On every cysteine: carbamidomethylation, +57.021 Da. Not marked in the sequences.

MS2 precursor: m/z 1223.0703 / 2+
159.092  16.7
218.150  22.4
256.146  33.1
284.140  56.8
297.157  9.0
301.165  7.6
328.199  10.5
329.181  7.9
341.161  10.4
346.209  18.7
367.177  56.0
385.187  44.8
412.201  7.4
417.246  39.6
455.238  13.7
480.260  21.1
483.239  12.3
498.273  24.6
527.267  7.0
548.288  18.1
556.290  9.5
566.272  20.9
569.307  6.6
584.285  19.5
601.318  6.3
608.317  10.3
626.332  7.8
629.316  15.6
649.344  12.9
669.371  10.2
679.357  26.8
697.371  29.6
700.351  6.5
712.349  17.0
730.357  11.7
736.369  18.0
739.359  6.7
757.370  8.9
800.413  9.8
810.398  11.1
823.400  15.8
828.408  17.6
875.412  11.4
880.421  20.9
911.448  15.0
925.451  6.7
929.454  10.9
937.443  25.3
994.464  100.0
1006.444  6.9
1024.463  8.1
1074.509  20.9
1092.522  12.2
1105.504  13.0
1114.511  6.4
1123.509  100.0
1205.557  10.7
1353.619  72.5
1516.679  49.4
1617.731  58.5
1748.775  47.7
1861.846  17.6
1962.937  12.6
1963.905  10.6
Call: AGAPWTLMTYMVEGGGSSTMAQAK
Certainty: confident, 99%
Chemical formula: C105H165N27O34S3
Theoretical neutral mass: 2444.1174 Da
Mass error: +3.5 ppm
Intensity explained: 87%
Source protein: Uroporphyrinogen decarboxylase (UROD, P06132)
Species: Homo sapiens
Neutral mass: 2444.126 Da
Residues the ladder does not order: A1-P4, M11-V12, S18-T19, A23-K24
Matched peaks: 1123.509 -> y12, 994.464 -> y11, 1353.619 -> y14, 1617.731 -> y16, 284.140 -> int(PW), 367.177 -> int(PWT-H2O), 1516.679 -> y15, 1748.775 -> y17, 385.187 -> int(PWT), 417.246 -> y4, 256.146 -> int(PW-CO), 697.371 -> b7, 679.357 -> b7-H2O, 937.443 -> y10, 498.273 -> int(PWTL), 218.150 -> y2, 566.272 -> b6-H2O, 880.421 -> y9, 1074.509 -> b10-H2O, 584.285 -> b6, 346.209 -> y3, 548.288 -> y5, 736.369 -> y7, 828.408 -> b8, 1861.846 -> y18, 159.092 -> immonium W, 823.400 -> y8, 629.316 -> int(PWTLM), 911.448 -> b9-H2O, 455.238 -> a5, 1105.504 -> y12-H2O, 483.239 -> b5, 1092.522 -> b10, 730.357 -> int(PWTLMT), 810.398 -> b8-H2O, 929.454 -> b9, 1205.557 -> b11-H2O, 328.199 -> y3-H2O, 669.371 -> a7, 800.413 -> a8, 556.290 -> a6, 297.157 -> b4, 329.181 -> y3-NH3, 412.201 -> int(GAPW), 1114.511 -> y21-H2O++

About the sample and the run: In terms of species, the sample is from Homo sapiens. For these spectra the fragmentation method was HCD.